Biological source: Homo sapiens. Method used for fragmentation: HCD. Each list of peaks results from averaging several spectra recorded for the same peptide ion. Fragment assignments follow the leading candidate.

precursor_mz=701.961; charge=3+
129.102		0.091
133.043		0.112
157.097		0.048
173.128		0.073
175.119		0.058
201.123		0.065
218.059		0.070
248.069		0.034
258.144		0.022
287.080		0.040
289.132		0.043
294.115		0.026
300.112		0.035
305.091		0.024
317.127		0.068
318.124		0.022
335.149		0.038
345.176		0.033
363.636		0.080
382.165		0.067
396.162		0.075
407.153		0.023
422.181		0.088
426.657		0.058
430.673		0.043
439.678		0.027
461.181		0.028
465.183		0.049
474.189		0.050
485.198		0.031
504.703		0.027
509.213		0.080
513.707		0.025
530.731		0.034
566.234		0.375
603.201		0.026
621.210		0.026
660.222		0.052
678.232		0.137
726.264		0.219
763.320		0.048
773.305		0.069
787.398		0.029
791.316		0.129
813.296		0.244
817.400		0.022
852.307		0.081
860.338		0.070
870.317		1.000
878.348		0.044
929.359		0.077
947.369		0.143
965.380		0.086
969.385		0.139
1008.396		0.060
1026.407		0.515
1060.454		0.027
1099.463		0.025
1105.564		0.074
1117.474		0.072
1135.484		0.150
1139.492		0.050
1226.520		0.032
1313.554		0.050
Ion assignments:
ion	m/z
y(1)	175.119
y(2)	335.149
y(3)	422.181
y(4)	509.213
y(5)	566.234
y(6)	726.264
y(6)++	363.636
y(7)	813.296
y(7)++	407.153
y(8)	870.317
y(9)	969.385
y(9)++	485.198
y(10)	1026.407
y(10)++	513.707
y(11)	1139.492
y(12)	1226.520
y(13)	1313.554
b(2)	218.059
b(3)	317.127
b(5)	461.181
b(6)	621.210
b(7)	678.232
b(8)	791.316
b(9)	878.348
b(10)	965.380
b(12)	1135.484
y(2)-NH3	318.124
y(8)-H2O	852.307
y(8)-H2O++	426.657
y(10)-H2O	1008.396
y(10)-H2O++	504.703
b(6)-H2O	603.201
b(7)-H2O	660.222
b(8)-H2O	773.305
b(9)-H2O	860.338
b(10)-H2O	947.369
b(11)-H2O	1060.454
b(12)-H2O	1117.474
a(1)	133.043
a(3)	289.132
a(8)	763.320
internal GV-CO	129.102
internal GV	157.097
internal IS-CO	173.128
internal IS	201.123
internal SC(+57.02)	248.069
internal GIS	258.144
internal GSC(+57.02)-H2O	287.080
internal GSC(+57.02)	305.091
internal GISS	345.176
Top hit: C(+57.02)GVGSC(+57.02)GISSLGVGSC(+57.02)GSSC(+57.02)R
Probability: 99%
Chemical formula: C78H134N28O32S4; Intensity explained: 89%; Bonds covered: 18 of 20; Protein match: Keratin, type II cuticular Hb1 (KRT81, Q14533); Protein positions: 483-503; Order taken from the database: C1-G2, G4-S5